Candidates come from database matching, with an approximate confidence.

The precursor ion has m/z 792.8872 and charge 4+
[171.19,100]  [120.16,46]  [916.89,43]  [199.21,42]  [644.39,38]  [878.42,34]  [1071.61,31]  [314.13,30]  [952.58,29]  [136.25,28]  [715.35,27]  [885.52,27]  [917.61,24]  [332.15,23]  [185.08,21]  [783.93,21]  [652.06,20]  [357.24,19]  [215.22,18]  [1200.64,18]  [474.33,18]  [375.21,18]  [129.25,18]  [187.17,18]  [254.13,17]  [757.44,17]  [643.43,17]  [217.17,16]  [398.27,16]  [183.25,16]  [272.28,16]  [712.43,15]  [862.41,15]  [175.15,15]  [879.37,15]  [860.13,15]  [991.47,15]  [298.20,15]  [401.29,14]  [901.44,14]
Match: VVDDTFSTSTQFAAHEVLTQLYAC[Carbamidomethyl]HLSK
How sure: 90%
Runners-up: nothing close
Mods: carbamidomethylation on C24
Molecular formula: C140H214N36O46S
Monoisotopic mass: 3167.5234 Da
Mass error: -1.2 ppm
Source protein: Uncharacterized protein (SPN3US_0074, G5DEG7)
Organism: Salmonella phage
Residues whose order the peaks leave open: T5-A13, A14-Q20, C24-K28
Peak assignments:
644.39: y5
715.35: y6
878.42: y7
991.47: y8
885.52: y15++
199.21: b2
314.13: b3
215.22: b4++
217.17: y2-NH3
860.13: b16-H2O++
171.19: a2
952.58: b9 or y25+++
120.16: imm F
879.37: y7 isotope

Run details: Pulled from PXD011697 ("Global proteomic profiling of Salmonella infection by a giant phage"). The sample was prepared from Salmonella phage SPN3US. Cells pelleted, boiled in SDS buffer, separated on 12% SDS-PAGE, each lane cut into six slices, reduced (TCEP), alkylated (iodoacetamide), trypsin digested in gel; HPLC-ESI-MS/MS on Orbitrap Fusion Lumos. Recorded for this sample: material: cells; medium: M9CA medium with glucose. The proteins underwent trypsin digestion. Acquisition was done on Orbitrap Fusion Lumos. Fragments were measured at unit resolution, so match them within 0.5 m/z.